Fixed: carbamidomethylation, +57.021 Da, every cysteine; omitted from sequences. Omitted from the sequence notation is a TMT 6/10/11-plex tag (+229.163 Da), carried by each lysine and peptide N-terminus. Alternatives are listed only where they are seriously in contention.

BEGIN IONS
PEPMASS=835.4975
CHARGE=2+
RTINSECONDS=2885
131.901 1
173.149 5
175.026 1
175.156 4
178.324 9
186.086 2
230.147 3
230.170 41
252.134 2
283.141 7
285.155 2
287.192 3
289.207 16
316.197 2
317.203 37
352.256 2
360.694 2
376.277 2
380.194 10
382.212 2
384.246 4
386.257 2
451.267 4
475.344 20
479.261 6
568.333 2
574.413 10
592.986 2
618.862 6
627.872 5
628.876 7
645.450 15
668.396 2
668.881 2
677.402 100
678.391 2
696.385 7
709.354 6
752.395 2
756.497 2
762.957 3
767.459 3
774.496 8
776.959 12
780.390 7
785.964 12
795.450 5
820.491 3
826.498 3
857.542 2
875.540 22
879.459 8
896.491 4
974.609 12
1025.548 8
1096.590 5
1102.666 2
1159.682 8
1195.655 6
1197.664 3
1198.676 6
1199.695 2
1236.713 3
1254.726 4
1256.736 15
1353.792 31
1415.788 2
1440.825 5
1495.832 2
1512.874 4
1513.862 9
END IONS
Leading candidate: SPPGQVTEAVKV 99%
Mass error: -0.7 ppm | Explained intensity: 74% | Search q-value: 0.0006 | Organism: Homo sapiens
Peak assignments:
mz,ion
677.402,y11^2
230.170,intact tag
317.203,b1
1353.792,y11
875.540,y6
475.344,y2
289.207,a1
1256.736,y10
645.450,y4
776.959,b11^2
974.609,y7
574.413,y3
380.194,internal PPGQ
1159.682,y9
774.496,y5
1025.548,b8
628.876,y10^2
696.385,b5
283.141,internal PGQ
1195.655,b10
479.261,internal PPGQV
1096.590,b9
795.450,b6
826.498,prec-18^2
767.459,a6
1102.666,y8
668.396,y11-18^2
668.881,y11-17^2
285.155,internal GQV
252.134,internal PPG
386.257,a2
568.333,b4
186.086,internal GQ

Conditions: Organism: Homo sapiens. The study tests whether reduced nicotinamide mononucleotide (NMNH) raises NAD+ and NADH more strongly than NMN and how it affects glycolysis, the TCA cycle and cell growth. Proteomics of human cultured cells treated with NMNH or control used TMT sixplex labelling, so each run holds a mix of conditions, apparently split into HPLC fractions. Sample details: material: cultured cells. Digestion protease: trypsin. Spectra from Orbitrap Fusion Lumos, fragmentation method HCD.